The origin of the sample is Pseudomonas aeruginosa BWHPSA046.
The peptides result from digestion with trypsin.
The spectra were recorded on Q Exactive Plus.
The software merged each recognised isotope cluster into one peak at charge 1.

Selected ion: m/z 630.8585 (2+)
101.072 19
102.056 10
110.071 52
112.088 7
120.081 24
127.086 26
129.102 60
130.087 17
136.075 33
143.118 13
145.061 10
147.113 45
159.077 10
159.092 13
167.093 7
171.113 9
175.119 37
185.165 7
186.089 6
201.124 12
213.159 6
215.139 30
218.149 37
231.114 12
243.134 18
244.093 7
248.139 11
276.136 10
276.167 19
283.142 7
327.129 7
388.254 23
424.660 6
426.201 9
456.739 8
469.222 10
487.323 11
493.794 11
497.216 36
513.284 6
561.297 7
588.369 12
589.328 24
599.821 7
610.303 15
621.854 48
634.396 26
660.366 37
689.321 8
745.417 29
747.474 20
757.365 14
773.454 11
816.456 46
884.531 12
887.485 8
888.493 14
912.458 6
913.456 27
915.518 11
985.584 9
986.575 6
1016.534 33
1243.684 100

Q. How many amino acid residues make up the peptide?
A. A total of 11 residues.

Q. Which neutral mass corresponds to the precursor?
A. Multiplying (m/z − 1.00728) by 2 gives a neutral mass of 1259.702 Da.

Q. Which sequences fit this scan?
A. {"QFTHIFVGLAK": "99%"}

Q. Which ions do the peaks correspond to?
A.
101.07,a1
110.07,imm H
120.08,imm F
129.10,y1-18
130.09,y1-17
147.11,y1
201.12,y2-17
218.15,y2
248.14,a2
276.14,b2
388.25,y4
456.74,b8-18^2
487.32,y5
497.22,b4-17
513.28,b9-18^2
610.30,b5-17
621.85,parent-18^2
634.40,y6
747.47,y7
757.37,b6-17
884.53,y8
912.46,b8-18
913.46,b8-17
985.58,y9

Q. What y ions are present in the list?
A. y1, y2, y4, y5, y6, y7, y8 and y9.

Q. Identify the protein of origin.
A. Succinate--CoA ligase [ADP-forming] subunit beta (sucC, P53593), residues 176 to 186.

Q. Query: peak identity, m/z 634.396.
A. The ion y6 gives the peak at m/z 634.396; it corresponds to the last 6 residues (FVGLAK), charge 1+.